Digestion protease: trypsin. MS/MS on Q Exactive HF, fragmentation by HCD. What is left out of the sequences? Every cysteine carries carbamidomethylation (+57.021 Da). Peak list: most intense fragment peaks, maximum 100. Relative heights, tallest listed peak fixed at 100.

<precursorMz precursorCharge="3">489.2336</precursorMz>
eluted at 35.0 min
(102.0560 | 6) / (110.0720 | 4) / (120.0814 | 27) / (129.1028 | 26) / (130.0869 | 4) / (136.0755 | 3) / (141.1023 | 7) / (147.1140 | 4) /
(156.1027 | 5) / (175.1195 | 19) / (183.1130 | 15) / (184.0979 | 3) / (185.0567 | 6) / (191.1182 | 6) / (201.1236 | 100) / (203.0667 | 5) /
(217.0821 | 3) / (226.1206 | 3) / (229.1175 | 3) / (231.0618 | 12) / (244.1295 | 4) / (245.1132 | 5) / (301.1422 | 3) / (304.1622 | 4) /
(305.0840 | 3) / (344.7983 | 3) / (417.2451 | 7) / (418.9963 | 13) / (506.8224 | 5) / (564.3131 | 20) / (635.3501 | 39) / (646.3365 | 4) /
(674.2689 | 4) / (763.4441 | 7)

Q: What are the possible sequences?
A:
1. DLDDEDKAFLER [0.99]

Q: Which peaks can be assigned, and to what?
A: imm E 102.0560, imm F 120.0814, y1 175.1195, a2 201.1236, internal DD-CO 203.0667, b2 229.1175, internal DD 231.0618, internal DK 244.1295, y2 304.1622, y3 417.2451, y4 564.3131, y5 635.3501, y6 763.4441

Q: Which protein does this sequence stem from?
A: Translation machinery associated TMA7 (SMACR_08581, A0A8S8ZVX1), residues 23 to 34.

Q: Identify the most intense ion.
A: m/z: 201.1236 | Ion: a2 | Description: the first 2 residues (DL), charge 1+, minus CO

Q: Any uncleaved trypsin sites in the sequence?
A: Uncut after K7; total 1.